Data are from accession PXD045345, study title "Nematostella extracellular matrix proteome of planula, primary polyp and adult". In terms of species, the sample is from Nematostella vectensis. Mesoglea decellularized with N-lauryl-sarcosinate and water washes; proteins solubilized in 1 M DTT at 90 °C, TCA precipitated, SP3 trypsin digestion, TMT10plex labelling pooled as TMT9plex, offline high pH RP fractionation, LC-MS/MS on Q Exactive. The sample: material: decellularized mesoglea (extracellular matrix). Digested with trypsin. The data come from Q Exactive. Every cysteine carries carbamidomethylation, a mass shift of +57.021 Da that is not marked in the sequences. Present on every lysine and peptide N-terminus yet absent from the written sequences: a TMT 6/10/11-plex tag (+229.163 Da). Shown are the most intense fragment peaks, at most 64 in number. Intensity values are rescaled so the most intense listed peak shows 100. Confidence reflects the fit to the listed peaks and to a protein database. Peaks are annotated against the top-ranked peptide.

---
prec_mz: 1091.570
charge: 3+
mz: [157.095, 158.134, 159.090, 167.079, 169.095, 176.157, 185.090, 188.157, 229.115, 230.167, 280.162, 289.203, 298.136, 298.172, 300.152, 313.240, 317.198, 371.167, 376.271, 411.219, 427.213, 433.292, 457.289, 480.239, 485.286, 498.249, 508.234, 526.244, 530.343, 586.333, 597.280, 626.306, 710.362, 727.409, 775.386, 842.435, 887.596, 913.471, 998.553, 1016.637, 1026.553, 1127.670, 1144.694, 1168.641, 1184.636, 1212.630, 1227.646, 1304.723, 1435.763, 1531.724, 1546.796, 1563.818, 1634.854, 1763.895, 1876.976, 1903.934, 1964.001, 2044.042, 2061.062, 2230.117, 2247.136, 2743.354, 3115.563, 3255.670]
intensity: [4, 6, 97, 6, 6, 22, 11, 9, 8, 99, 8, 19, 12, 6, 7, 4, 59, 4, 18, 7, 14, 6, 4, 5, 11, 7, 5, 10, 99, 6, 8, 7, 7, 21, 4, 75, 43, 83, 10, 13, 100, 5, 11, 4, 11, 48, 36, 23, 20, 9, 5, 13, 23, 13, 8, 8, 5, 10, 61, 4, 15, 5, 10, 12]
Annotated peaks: 376.271 y1 +K; 433.292 y2 +G; 530.343 y3 +P; 887.596 y4 +K; 1016.637 y5 +E; 1144.694 y6 +Q; 1304.723 y7 +C; 1435.763 y8 +M; 1563.818 y9 +Q; 1634.854 y10 +A; 1763.895 y11 +E; 1876.976 y12 +I; 1964.001 y13 +S; 2061.062 y14 +P; 2247.136 y15 +W; 317.198 b1 +S; 485.286 b3 +PA; 727.409 b5 +EL; 842.435 b6 +D; 913.471 b7 +A; 1026.553 b8 +L; 1212.630 b9 +W; 2743.354 b20; 1127.670 y6-NH3; 1546.796 y9-NH3; 2044.042 y14-NH3; 2230.117 y15-NH3; 289.203 a1; 457.289 a3; 998.553 a8; 1184.636 a9; 157.095 int(PS-CO); 167.079 int(PS-H2O); 169.095 int(PA); 185.090 int(PS); 229.115 int(LD); 280.162 int(PSI-H2O); 298.136 int(PAE); 298.172 int(PSI); 300.152 int(LDA); 371.167 int(WPS); 411.219 int(PAEL); 427.213 int(PSIE); 498.249 int(PSIEA); 526.244 int(PAELD); 597.280 int(PAELDA); 626.306 int(PSIEAQ); 775.386 int(CQEK); 159.090 Imm-W; 230.167 intact tag
Ranked matches:
1. SPAELDALWPSIEAQMCQEKPGK 0.99
Mods: only the fixed ones
Calculated monoisotopic mass: 3271.7190 Da
Share of listed intensity explained: 89%
Cleavages seen: 20 of 22
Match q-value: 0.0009
From protein: Uncharacterized protein (NEMVEDRAFT_v1g207973, A7S7G4)
Residues: 234-256
Precursor neutral mass: 3271.688 Da
Cleavage: one end was not made by the enzyme
Order not shown by the fragments: P2-A3, E4-L5